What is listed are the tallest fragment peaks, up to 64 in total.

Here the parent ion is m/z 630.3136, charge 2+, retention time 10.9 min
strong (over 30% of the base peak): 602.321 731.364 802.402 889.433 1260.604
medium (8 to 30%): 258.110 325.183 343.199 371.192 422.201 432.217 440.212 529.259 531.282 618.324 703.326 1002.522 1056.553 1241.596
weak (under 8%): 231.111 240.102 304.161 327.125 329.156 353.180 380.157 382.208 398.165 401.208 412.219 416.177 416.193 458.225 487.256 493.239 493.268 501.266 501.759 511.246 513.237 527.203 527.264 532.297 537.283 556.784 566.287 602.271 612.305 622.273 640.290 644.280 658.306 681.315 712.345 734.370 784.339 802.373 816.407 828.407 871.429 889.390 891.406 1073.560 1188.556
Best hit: EGALSAEAVQER, 99%
Elemental formula: C51H86N16O21 | Intensity explained: 63% | Bond coverage: 9 of 11 | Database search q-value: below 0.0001 | Protein: DNA ligase (ligA, B2UL69)
Annotated peaks:
ion	m/z
y2	304.16
y3	432.22
y4	531.28
y5	602.32
y6	731.36
y7	802.40
y8	889.43
y9	1002.52
y9^2	501.76
y10	1073.56
y10^2	537.28
b3	258.11
b4	371.19
b5	458.23
b6	529.26
b7	658.31
b9	828.41
y8-H2O	871.43
y11-H2O^2	556.78
b3-H2O	240.10
b4-H2O	353.18
b5-H2O	440.21
b6-H2O	511.25
b7-H2O	640.29
a4	343.20
a6	501.27

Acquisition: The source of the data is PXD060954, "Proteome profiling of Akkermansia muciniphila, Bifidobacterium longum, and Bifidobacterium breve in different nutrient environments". organism=Akkermansia muciniphila ATCC BAA-835. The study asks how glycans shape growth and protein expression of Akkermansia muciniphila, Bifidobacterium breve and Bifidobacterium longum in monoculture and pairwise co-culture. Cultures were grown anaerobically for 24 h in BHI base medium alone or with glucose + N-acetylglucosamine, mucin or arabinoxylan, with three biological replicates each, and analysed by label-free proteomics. The sample: strain: ATCC BAA-835; treatment: monoculture; medium: BHI base medium; material: cell pellet; time: 24 h. Peptides were produced with trypsin as the protease. Instrument for these spectra: timsTOF Pro.